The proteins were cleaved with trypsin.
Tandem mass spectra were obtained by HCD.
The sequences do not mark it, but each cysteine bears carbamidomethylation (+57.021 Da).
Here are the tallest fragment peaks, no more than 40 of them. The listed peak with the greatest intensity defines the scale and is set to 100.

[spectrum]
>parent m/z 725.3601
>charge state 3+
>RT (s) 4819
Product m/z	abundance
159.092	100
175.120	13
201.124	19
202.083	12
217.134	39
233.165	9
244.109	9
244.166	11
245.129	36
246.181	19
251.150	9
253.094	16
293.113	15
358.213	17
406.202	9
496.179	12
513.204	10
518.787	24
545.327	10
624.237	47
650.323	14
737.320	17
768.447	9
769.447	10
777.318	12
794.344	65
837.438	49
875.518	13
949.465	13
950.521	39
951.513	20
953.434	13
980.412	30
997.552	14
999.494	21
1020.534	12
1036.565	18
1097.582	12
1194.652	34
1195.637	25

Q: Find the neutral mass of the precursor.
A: By the relation M = (m/z − 1.00728) × 3, M is 2173.058 Da.

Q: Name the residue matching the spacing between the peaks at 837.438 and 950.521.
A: The gap is 113.083, which matches leucine or isoleucine (L/I), residue mass 113.084.

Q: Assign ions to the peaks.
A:
246.181	y2 +VK
545.327	y5 +LAD
837.438	y7 +YE
950.521	y8 +I
1097.582	y9 +F
1194.652	y10 +P
253.094	b2 +HD
496.179	b4 +EN
624.237	b5 +Q
737.320	b6 +L
794.344	b7 +G
980.412	b8 +W
777.318	b7-NH3
217.134	internal-PF-CO
244.109	internal-GW
245.129	internal-PF
293.113	internal-YE
358.213	internal-PFI
650.323	internal-PFIYE
159.092	imm(W)

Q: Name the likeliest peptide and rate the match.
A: HDENQLGWPFIYELADVK - 99%

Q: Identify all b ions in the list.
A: b2, b4, b5, b6, b7 and b8.

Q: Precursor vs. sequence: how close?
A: The calculated m/z is 725.3566, so the error is +4.8 ppm.

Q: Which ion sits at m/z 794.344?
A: The identity of the m/z 794.344 peak is b7: the first 7 residues (HDENQLG), charge 1+.